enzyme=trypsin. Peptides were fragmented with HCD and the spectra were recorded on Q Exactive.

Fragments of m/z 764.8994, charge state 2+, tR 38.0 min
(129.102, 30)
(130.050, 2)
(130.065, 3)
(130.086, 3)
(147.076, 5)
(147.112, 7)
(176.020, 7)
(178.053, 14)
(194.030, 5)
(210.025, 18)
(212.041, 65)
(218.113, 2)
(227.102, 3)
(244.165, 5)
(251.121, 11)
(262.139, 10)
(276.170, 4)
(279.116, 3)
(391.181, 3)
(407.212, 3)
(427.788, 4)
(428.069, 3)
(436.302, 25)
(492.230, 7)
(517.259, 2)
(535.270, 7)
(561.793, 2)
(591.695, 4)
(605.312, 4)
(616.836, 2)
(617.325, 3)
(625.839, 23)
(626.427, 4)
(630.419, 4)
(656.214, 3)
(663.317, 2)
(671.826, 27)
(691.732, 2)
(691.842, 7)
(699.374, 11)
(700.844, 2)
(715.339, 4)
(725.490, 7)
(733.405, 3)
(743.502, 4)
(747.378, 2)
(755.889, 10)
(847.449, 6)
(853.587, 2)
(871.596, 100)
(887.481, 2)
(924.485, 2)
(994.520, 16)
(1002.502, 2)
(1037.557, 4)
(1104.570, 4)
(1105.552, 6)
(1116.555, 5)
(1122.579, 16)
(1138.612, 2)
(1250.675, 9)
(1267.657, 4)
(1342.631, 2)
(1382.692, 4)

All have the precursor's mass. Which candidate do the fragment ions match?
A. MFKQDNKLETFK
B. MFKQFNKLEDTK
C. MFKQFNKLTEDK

It is C, MFKQFNKLTEDK.

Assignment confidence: probable
Peak labels: y(1) at 147.112, y(2) at 262.139, y(3) at 391.181, y(4) at 492.230, y(5) at 605.312, y(6) at 733.405, y(7) at 847.449, y(8) at 994.520, y(9) at 1122.579, y(9)^2 at 561.793, y(10) at 1250.675, y(10)^2 at 625.839, y(11)^2 at 699.374, b(2) at 279.116, b(3) at 407.212, b(4) at 535.270, b(7) at 924.485, b(8) at 1037.557, b(9) at 1138.612, b(10) at 1267.657, b(11) at 1382.692, b(11)^2 at 691.842, y(1)-18 at 129.102, y(1)-17 at 130.086, y(9)-18 at 1104.570, y(9)-17 at 1105.552, y(10)-18^2 at 616.836, y(10)-17^2 at 617.325, b(4)-18 at 517.259, a(2) at 251.121, prec-18^2 at 755.889